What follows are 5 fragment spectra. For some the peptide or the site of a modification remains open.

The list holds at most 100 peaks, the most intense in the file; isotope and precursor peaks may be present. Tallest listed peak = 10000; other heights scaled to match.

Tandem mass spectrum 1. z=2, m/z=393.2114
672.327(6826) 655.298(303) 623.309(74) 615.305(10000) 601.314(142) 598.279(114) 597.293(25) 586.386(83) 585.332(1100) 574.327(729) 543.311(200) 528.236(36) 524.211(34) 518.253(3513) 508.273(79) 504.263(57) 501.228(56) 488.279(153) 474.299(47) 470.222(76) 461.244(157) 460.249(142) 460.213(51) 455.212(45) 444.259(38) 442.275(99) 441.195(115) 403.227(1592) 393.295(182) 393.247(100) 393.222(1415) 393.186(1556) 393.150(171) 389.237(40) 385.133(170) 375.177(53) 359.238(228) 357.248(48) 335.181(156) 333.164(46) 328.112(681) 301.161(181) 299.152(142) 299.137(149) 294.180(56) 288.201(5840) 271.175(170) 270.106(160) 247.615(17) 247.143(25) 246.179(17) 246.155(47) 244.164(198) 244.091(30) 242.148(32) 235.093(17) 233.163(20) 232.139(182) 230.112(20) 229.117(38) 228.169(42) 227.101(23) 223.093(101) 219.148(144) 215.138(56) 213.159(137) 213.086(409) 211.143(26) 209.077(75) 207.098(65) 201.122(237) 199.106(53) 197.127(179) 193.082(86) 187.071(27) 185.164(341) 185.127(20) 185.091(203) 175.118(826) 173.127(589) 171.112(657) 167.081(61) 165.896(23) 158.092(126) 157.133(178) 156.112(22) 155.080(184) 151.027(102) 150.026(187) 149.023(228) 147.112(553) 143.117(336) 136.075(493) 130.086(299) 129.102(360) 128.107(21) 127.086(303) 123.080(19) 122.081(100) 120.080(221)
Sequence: LGPDDLR
Estimated probability: 0.99
Modified residues: none | Theoretical neutral mass: 784.4079 Da | Precursor error: +0.4 ppm | Explained intensity: 72% | Measured neutral mass: 784.408 Da
Peak labels: 175.118: y1; 288.201: y2; 403.227: y3; 518.253: y4; 615.305: y5; 672.327: y6; 171.112: b2; 158.092: y1-NH3; 271.175: y2-NH3; 501.228: y4-NH3; 597.293: y5-H2O; 598.279: y5-NH3; 299.152: y5-H2O^2; 655.298: y6-NH3; 143.117: a2; 127.086: int GP-CO; 155.080: int GP; 185.091: int PD-CO; 201.122: int DL-CO; 213.086: int PD; 229.117: int DL; 270.106: int GPD; 328.112: int PDD; 385.133: int GPDD; 441.195: int PDDL

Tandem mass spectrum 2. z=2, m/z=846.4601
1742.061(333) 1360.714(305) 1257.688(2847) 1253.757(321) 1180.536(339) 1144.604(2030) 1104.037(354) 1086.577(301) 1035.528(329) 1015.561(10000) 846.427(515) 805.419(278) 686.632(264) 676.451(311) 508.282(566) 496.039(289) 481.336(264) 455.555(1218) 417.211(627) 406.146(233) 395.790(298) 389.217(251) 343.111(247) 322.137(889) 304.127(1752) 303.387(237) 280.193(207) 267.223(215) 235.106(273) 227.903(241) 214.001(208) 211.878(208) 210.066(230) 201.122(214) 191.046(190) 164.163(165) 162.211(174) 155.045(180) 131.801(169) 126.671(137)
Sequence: SFSILEPLFQNIQR
Estimated probability: 0.90
Modified residues: none | Theoretical neutral mass: 1690.9043 Da | Precursor error: +0.8 ppm | Explained intensity: 70% | Measured neutral mass: 1690.906 Da
Peak labels: 805.419: y6; 1015.561: y8; 508.282: y8^2; 1144.604: y9; 1257.688: y10; 235.106: b2; 322.137: b3; 304.127: b3-H2O; 417.211: b4-H2O; 201.122: int SI; 389.217: int LFQ

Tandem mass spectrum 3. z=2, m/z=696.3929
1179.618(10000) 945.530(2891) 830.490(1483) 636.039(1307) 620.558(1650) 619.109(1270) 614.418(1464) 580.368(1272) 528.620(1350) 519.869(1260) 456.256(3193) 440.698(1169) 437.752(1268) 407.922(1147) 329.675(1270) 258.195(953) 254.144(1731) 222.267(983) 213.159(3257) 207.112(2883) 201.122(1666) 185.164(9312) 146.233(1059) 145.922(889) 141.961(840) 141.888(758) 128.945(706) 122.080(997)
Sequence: VLSFDTDLLQLK
Estimated probability: 0.90
Modified residues: none | Theoretical neutral mass: 1390.7708 Da | Precursor error: +0.3 ppm | Explained intensity: 52% | Measured neutral mass: 1390.771 Da
Peak labels: 614.418: y5; 830.490: y7; 945.530: y8; 1179.618: y10; 213.159: b2; 185.164: a2; 201.122: int LS

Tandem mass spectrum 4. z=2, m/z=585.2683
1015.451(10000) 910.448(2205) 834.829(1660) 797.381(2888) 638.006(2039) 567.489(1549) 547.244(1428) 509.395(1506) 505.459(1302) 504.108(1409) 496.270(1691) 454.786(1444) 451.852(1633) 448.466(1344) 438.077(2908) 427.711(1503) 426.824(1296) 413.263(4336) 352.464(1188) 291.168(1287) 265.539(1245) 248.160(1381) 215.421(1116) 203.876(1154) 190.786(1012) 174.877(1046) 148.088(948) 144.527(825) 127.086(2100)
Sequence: GPSMWDTFTK
Estimated probability: 0.90
Modified residues: none | Theoretical neutral mass: 1168.5223 Da | Precursor error: -0.2 ppm | Explained intensity: 33% | Measured neutral mass: 1168.522 Da
Peak labels: 248.160: y2; 496.270: y4; 797.381: y6; 1015.451: y8; 127.086: a2

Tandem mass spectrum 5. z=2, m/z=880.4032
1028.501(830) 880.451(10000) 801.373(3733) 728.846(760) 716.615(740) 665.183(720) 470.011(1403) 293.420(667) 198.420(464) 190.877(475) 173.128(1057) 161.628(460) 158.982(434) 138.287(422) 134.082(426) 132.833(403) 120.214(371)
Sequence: TVDGETENLPNGDSSPK
Estimated probability: 0.60
Measured neutral mass: 1758.792 Da
Peak labels: 801.373: y8; 1028.501: y10; 173.128: a2

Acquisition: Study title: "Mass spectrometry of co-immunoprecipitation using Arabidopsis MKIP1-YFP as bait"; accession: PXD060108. Species: Arabidopsis thaliana. The digesting enzyme was trypsin. The peptides were measured on Q Exactive. The peak lists were processed by MaxQuant, which moves fragments of known charge to their 1+ m/z.